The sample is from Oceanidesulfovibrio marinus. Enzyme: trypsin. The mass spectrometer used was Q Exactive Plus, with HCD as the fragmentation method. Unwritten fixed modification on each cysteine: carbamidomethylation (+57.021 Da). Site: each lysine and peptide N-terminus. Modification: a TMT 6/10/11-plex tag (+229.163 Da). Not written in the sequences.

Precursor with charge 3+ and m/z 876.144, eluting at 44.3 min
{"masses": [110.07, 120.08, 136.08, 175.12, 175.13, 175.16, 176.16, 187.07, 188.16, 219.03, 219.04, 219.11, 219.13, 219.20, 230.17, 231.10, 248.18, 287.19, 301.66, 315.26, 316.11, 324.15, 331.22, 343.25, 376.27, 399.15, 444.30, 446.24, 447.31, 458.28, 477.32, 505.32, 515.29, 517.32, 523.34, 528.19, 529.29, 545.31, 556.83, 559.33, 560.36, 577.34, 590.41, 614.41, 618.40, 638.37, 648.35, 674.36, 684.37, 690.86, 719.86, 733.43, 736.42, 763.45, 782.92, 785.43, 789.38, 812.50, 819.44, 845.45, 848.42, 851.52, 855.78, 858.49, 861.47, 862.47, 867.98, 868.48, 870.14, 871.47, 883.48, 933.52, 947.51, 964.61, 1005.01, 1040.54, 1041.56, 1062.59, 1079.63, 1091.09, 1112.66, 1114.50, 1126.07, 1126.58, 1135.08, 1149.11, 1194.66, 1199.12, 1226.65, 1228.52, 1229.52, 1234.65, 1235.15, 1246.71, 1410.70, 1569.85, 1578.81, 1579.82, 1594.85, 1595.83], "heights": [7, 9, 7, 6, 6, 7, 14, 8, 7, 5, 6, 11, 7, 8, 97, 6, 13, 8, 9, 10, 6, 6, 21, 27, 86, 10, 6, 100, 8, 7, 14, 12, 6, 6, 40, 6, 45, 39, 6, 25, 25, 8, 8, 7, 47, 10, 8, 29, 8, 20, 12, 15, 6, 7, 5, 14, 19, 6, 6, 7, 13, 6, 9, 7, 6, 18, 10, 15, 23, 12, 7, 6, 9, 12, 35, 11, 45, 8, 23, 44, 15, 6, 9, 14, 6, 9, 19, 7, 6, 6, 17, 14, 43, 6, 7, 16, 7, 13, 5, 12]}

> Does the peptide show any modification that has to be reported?
No modification to report.

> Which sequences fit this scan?
TDVPMQRPPELASLEDIEK - 99%

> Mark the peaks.
y(1) 376.27 | y(2) 505.32 | y(3) 618.40 | y(4) 733.43 | y(5) 862.47 | y(7) 1062.59 | y(9) 1246.71 | y(12) 1569.85 | y(12)^2 785.43 | y(16)^2 1041.56 | y(17)^2 1091.09 | b(1) 331.22 | b(2) 446.24 | b(3) 545.31 | b(7)^2 529.29 | b(10)^2 690.86 | b(12)^2 782.92 | b(15)^2 947.51 | b(16)^2 1005.01 | b(18)^2 1126.07 | y(5)-NH3 845.45 | b(7)-NH3 1040.54 | b(9)-NH3 1234.65 | a(3) 517.32 | prec-H2O^3 870.14 | internal PPE 324.15 | intact tag 230.17 | b(18)^2 iso1 1126.58

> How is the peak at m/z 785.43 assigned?
That's y(12)^2 at m/z 785.43, in other words the last 12 residues (PPELASLEDIEK), charge 2+.

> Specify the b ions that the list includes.
b1, b2, b3, b7, b10, b12, b15, b16 and b18.

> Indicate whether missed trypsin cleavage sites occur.
It has none.